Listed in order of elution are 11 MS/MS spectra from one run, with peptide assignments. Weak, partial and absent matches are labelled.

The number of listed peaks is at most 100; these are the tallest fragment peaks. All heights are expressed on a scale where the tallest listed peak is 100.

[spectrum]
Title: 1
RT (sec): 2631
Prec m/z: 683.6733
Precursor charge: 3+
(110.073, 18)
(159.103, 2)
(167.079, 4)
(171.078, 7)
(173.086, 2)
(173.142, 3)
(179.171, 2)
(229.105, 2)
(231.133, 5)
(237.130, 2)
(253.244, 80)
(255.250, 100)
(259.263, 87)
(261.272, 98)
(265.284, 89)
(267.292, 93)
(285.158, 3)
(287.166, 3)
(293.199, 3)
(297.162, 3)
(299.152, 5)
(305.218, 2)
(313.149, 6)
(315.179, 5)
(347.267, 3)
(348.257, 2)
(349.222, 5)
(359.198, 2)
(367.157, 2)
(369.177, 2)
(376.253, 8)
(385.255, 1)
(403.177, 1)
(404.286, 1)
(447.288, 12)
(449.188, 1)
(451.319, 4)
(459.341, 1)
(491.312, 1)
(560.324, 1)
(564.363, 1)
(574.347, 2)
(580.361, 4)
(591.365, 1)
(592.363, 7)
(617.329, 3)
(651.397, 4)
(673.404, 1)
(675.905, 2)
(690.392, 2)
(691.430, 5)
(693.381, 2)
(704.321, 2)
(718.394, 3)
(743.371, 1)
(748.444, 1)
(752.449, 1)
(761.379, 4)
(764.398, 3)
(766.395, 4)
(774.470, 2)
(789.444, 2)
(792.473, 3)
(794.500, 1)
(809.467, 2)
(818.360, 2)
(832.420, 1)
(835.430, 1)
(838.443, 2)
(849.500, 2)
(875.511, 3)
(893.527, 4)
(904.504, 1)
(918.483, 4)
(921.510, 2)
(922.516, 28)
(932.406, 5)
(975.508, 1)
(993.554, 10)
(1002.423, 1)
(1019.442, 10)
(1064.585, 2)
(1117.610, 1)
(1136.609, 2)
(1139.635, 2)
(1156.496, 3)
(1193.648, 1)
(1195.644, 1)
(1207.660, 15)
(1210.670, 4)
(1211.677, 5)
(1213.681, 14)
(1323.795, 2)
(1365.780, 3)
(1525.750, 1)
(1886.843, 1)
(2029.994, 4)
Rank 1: [TMTpro]-VSTVTTHSNNSEEPSR
ID confidence: 0.90
Competing matches: none
Mods: a TMTpro tag on the N-terminus; Neutral mass: 2047.998 Da
Peak annotations:
imm H	110.073
y3+	359.198
b1+	404.286
b2+	491.312
a3+	564.363
b3-H2O+	574.347
b3+	592.363
b4+	691.430
y6+	704.321
b5-H2O+	774.470
b5+	792.473
y7+	818.360
b6-H2O+	875.511
b6+	893.527
y8+	932.406
y9-NH3+	1002.423
y9+	1019.442
b8+	1117.610
y10+	1156.496

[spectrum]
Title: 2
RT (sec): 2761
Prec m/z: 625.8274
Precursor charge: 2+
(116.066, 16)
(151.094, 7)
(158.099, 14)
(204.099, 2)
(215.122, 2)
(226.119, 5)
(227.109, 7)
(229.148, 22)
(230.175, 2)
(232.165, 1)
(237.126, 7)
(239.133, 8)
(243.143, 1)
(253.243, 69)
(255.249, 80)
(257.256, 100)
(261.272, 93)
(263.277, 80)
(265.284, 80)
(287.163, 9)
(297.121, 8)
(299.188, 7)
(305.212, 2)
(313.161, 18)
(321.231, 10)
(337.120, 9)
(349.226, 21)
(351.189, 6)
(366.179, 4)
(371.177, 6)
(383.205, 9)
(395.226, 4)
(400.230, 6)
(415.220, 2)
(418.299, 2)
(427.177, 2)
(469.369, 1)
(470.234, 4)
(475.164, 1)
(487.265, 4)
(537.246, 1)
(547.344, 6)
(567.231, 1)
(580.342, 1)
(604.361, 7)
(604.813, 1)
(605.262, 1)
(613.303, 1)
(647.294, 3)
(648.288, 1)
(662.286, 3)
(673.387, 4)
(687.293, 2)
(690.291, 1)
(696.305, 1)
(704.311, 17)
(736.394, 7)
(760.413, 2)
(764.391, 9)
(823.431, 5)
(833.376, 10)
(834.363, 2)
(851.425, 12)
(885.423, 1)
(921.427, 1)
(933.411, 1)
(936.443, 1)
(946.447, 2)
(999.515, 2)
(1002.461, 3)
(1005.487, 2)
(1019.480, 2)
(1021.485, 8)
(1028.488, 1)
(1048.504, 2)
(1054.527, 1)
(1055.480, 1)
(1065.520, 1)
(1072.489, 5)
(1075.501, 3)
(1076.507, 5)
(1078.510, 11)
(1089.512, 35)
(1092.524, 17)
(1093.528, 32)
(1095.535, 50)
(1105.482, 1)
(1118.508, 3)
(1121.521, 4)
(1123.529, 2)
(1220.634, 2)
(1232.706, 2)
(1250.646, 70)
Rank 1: [TMTpro]-LEGC[Carbamidomethyl]SPQR
ID confidence: 0.90
Competing matches: none
Mods: a TMTpro tag on the N-terminus and carbamidomethylation on C4; Neutral mass: 1249.640 Da
Peak annotations:
cleaved tag	305.212
y3-NH3+	383.205
y3+	400.230
b1+	418.299
y4-NH3+	470.234
y4+	487.265
b2+	547.344
b3+	604.361
y5+	647.294
y6-NH3+	687.293
y6+	704.311
a4+	736.394
b4+	764.391
a5+	823.431
b5+	851.425
precursor+	1250.646

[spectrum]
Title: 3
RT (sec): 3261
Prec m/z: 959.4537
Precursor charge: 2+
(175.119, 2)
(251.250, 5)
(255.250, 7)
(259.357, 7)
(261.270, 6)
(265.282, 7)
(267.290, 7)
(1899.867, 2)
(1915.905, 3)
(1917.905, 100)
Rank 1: [TMTpro]-AESC[Carbamidomethyl]GNGNSTGYQIR
ID confidence: 0.60
Competing matches: none
Neutral mass: 1916.893 Da
Peak annotations:
y1+	175.119
precursor+	1917.905

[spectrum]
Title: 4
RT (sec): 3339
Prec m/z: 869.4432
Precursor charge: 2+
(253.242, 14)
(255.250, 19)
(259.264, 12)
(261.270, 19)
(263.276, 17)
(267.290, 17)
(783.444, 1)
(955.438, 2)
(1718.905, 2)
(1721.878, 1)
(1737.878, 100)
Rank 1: [TMTpro]-MESTSDSASSK[TMTpro]
ID confidence: 0.60
Competing matches: none
Neutral mass: 1736.872 Da
Peak annotations:
y5+	783.444
b6+	955.438
precursor+	1737.878

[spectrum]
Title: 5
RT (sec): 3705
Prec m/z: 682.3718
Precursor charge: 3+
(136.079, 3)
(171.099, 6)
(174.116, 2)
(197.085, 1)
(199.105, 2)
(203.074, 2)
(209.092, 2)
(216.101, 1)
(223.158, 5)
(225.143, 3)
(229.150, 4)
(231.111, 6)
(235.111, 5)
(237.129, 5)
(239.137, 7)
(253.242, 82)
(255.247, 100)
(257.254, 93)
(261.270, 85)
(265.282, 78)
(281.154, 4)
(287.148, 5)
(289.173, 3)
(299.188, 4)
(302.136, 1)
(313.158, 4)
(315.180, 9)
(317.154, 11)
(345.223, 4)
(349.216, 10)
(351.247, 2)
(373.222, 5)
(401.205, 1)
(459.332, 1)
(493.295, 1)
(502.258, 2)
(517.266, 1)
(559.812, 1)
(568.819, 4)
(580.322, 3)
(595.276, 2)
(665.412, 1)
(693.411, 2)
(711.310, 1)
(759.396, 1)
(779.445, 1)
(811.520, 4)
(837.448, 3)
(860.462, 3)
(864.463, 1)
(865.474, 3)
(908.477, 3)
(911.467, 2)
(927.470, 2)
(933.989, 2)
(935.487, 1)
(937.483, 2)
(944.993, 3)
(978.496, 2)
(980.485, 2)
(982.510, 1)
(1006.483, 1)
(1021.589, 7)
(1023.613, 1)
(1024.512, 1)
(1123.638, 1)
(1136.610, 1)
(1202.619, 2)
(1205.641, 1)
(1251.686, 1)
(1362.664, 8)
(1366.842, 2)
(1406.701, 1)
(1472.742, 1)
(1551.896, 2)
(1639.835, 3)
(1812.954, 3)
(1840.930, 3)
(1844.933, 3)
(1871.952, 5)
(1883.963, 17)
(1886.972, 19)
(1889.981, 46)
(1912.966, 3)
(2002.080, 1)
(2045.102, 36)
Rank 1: [TMTpro]-TSSLTDDSK[TMTpro]EPTR
ID confidence: 0.90
Competing matches: none
Mods: a TMTpro tag on the N-terminus and a TMTpro tag on K9; Neutral mass: 2044.094 Da
Peak annotations:
y3+	373.222
b2+	493.295
y4+	502.258
y7-H2O++	559.812
y7++	568.819
b3+	580.322
a4+	665.412
b4+	693.411
b12-NH3++	927.470
b7-H2O+	1006.483
y6+	1021.589
b7+	1024.512
y7+	1136.610
y12+	1639.835
precursor+	2045.102

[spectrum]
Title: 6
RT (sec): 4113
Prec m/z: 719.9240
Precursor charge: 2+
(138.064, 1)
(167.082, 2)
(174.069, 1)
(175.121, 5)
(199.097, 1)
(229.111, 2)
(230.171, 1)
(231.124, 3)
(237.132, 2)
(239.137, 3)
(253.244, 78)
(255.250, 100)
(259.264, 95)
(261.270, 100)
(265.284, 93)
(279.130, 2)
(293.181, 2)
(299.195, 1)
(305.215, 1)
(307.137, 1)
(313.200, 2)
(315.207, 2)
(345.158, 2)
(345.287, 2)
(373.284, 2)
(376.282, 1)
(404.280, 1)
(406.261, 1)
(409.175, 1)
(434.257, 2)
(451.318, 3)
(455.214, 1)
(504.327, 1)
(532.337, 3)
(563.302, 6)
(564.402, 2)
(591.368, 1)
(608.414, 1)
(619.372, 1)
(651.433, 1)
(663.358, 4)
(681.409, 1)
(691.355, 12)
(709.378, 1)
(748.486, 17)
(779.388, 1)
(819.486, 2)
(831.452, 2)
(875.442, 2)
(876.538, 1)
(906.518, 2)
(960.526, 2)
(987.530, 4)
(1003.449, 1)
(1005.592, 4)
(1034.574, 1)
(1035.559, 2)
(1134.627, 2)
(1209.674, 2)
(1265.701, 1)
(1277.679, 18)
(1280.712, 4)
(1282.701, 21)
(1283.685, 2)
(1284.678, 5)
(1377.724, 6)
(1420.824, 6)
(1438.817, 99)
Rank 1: [TMTpro]-EEQPSLK[TMTpro]
ID confidence: 0.90
Competing matches: none
Mods: a TMTpro tag on the N-terminus and a TMTpro tag on K7; Neutral mass: 1437.833 Da
Peak annotations:
cleaved tag	305.215
a1+	406.261
b1+	434.257
y1+	451.318
b2+	563.302
y2+	564.402
y3+	651.433
a3+	663.358
b3+	691.355
y4+	748.486
b5+	875.442
y5+	876.538
y6+	1005.592

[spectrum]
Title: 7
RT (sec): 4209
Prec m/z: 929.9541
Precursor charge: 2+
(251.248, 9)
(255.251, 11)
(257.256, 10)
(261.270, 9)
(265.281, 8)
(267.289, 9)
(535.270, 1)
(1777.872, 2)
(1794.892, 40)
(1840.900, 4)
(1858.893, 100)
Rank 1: [TMTpro]-TSSPNSM[Oxidation]AIDIC[Carbamidomethyl]SR
ID confidence: 0.60
Competing matches: none
Neutral mass: 1857.894 Da
Peak annotations:
y4+	535.270
precursor+	1858.893

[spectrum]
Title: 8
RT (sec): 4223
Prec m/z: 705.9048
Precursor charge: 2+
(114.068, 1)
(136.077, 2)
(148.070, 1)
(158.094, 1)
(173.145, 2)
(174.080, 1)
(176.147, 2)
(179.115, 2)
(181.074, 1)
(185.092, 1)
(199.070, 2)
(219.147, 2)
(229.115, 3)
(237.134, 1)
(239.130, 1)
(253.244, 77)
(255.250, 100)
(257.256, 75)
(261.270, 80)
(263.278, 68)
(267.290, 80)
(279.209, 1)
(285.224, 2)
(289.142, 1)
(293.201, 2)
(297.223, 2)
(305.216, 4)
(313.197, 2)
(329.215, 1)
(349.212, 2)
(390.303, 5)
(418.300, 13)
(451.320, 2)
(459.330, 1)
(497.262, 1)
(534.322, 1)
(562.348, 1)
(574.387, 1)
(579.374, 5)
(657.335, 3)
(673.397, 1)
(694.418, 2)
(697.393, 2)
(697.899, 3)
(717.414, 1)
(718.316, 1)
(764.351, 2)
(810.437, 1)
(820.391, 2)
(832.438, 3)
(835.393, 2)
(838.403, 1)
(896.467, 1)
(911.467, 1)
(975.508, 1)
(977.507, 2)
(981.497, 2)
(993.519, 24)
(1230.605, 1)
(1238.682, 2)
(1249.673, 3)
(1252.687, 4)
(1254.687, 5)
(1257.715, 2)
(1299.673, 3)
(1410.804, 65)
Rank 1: [TMTpro]-LPSDDQK[TMTpro]
ID confidence: 0.90
Competing matches: none
Mods: a TMTpro tag on the N-terminus and a TMTpro tag on K7; Neutral mass: 1409.795 Da
Peak annotations:
cleaved tag	305.216
a1+	390.303
b1+	418.300
y1+	451.320
y6++	497.262
y2-NH3+	562.348
a3+	574.387
y2+	579.374
precursor-NH3++	697.393
b4+	717.414
b5+	832.438
y5+	896.467
y6-H2O+	975.508
y6+	993.519
precursor+	1410.804

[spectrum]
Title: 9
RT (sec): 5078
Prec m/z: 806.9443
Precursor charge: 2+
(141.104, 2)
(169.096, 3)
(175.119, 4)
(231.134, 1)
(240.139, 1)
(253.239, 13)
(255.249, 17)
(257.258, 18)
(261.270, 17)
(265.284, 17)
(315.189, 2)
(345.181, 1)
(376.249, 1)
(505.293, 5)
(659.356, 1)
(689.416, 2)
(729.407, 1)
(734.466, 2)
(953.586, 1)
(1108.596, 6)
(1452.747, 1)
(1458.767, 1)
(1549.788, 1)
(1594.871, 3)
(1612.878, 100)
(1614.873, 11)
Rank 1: [TMTpro]-AEPGPGAPAAMIAR
ID confidence: 0.90
Competing matches: none
Mods: a TMTpro tag on the N-terminus; Neutral mass: 1611.874 Da
Peak annotations:
y1+	175.119
b1+	376.249
b2+	505.293
b4+	659.356
y7+	729.407
y12+	1108.596
precursor+	1612.878

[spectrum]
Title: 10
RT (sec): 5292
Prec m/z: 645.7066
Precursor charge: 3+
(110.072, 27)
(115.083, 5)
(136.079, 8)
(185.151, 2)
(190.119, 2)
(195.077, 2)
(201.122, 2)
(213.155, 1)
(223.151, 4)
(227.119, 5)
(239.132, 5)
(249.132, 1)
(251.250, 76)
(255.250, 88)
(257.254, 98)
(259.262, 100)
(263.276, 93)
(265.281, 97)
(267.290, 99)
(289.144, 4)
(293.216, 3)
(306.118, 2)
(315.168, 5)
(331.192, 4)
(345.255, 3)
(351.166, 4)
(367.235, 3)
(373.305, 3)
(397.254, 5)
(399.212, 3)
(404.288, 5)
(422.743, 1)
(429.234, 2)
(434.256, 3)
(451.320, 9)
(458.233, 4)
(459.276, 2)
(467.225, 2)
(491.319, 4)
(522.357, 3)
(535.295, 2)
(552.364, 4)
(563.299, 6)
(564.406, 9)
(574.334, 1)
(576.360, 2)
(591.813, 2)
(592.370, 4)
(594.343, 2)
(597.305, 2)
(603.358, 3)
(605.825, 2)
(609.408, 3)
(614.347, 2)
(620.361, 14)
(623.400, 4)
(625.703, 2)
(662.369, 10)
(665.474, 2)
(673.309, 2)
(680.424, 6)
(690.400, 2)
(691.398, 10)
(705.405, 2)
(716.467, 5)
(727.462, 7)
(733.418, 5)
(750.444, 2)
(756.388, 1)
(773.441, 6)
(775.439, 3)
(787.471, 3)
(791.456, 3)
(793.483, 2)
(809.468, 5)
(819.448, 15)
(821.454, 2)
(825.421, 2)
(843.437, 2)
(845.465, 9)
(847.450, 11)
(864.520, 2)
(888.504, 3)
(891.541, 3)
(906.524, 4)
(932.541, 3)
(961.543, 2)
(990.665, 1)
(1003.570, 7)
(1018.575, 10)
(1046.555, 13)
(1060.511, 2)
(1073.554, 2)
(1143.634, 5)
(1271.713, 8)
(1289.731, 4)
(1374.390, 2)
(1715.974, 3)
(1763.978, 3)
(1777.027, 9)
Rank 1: [TMTpro]-VSEAQLPPEGTAK[TMTpro]
ID confidence: 0.90
Competing matches: none
Mods: a TMTpro tag on the N-terminus and a TMTpro tag on K13; Neutral mass: 1934.098 Da
Peak annotations:
b1+	404.288
y1+	451.320
b2+	491.319
y2+	522.357
a3+	592.370
y9-NH3++	614.347
b3+	620.361
y3+	623.400
y4+	680.424
b4+	691.398
y5-H2O+	791.456
y5+	809.468
b5+	819.448
y6-H2O+	888.504
y6+	906.524
b6+	932.541
y7+	1003.570

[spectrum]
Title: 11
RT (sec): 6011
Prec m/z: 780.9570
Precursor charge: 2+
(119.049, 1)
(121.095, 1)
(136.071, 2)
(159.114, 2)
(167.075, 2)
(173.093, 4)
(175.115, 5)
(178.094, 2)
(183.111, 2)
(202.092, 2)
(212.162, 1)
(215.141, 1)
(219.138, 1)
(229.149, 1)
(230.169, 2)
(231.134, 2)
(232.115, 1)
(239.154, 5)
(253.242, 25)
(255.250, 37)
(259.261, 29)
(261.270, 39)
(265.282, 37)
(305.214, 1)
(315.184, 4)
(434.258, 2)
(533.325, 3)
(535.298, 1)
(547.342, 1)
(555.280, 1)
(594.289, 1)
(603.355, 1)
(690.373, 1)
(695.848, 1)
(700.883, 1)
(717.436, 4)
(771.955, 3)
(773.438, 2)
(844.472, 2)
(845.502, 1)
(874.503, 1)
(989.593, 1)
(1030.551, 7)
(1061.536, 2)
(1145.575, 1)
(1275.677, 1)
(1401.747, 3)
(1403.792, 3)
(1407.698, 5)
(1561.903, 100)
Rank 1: [TMTpro]-ELGIETYK[TMTpro]
ID confidence: 0.45
Competing matches: [TMTpro]-ELGLETYK[TMTpro] [0.05]
Neutral mass: 1559.899 Da
Peak annotations under the best match:
cleaved tag	305.214
b1+	434.258
b2+	547.342
b4+	717.436
precursor-H2O++	771.955
y4+	844.472

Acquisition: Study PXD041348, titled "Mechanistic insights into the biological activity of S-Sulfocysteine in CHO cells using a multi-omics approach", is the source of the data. organism=Cricetulus griseus. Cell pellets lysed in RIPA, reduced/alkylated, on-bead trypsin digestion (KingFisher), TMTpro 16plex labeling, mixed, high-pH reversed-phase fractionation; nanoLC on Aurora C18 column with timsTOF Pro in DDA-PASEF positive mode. Sample details: run type: fraction series; strain: CHO-K1 GS; material: cells; extract: tryptic peptides, high pH reversed-phase fraction; fraction: fraction 2. For digestion, trypsin was used. Tandem mass spectra were obtained on timsTOF Pro.